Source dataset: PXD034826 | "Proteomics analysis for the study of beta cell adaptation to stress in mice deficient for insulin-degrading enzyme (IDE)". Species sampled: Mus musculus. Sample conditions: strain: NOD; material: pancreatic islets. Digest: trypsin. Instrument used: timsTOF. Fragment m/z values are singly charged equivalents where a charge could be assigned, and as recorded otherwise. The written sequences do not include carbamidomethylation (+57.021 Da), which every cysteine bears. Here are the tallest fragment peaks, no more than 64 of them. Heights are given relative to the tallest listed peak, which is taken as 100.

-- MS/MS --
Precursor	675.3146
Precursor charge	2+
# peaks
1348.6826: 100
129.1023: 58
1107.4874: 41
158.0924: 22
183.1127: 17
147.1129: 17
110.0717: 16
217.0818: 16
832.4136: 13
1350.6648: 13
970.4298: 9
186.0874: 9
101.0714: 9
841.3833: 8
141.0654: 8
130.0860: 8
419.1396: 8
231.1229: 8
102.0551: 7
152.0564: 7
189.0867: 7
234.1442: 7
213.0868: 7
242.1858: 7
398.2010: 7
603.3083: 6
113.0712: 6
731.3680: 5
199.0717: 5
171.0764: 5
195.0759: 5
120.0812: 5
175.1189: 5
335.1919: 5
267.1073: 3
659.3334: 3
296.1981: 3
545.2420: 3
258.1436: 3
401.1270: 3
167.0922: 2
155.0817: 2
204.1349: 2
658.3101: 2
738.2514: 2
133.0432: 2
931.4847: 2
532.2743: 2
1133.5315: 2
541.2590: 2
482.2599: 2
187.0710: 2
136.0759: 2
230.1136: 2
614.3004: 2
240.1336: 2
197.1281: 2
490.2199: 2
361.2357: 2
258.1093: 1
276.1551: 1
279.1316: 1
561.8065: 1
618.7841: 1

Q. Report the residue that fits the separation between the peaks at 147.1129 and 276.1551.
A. The step is 129.0422; glutamate (E) has residue mass 129.0426 and matches it.

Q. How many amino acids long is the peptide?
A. The peptide has 12 residues.

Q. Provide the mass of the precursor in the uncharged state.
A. It is 1348.615 Da, since (m/z − 1.00728) × 2 gives that value.

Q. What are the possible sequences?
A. TDSDVTQAQQEK (prob. 0.99)

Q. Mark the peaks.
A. 147.1129: y1+; 276.1551: y2+; 532.2743: y4+; 603.3083: y5+; 731.3680: y6+; 832.4136: y7+; 931.4847: y8+; 1133.5315: y10+; 217.0818: b2+; 419.1396: b4+; 129.1023: y1-H2O+; 130.0860: y1-NH3+; 258.1436: y2-H2O+; 199.0717: b2-H2O+; 401.1270: b4-H2O+; 189.0867: a2+; 101.0714: immonium Q; 102.0551: immonium E

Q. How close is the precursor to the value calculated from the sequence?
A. Computed m/z 675.3126, giving +3.0 ppm error.

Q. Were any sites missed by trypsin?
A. Zero.

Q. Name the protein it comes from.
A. Protein angel homolog 2 (Angel2, Q8K1C0), residues 420 to 431.